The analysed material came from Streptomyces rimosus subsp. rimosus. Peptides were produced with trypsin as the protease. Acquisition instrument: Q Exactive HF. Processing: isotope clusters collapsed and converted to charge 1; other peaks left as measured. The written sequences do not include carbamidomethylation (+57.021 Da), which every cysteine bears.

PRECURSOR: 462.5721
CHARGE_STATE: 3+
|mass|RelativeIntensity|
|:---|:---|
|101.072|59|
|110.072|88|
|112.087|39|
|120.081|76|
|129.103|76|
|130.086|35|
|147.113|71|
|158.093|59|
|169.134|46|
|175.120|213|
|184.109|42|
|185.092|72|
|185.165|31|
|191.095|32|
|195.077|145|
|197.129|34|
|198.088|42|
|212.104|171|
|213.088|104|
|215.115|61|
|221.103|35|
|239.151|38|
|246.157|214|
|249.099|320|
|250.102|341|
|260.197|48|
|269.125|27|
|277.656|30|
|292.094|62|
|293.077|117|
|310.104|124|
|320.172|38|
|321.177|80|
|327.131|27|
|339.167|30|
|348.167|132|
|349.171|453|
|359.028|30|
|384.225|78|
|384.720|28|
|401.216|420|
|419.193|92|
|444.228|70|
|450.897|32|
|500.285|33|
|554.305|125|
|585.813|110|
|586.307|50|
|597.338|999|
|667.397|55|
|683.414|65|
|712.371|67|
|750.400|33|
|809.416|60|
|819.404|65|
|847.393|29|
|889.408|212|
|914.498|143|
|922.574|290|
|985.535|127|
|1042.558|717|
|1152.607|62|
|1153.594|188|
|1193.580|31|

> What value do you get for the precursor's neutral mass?
Taking the proton mass 1.00728 off the m/z and then multiplying by 3 gives 1384.694 Da.

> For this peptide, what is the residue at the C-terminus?
R = arginine.

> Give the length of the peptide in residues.
The peptide has 15 residues.

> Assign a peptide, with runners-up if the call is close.
GGTQGAFGRPGGPAR
Probability correct: 0.99

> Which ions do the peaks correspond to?
y1 (175.120), y2 (246.157), y6 (554.305), y6++ (277.656), y9 (914.498), y10 (985.535), y11 (1042.558), y12++ (585.813), y1-NH3 (158.093), y8-NH3 (750.400), y12-NH3 (1153.594), b3-H2O (198.088), b4-NH3 (327.131), b14-H2O (1193.580), int(PGG) (212.104), imm. Q (101.072), imm. R-NH3 (112.087), imm. F (120.081)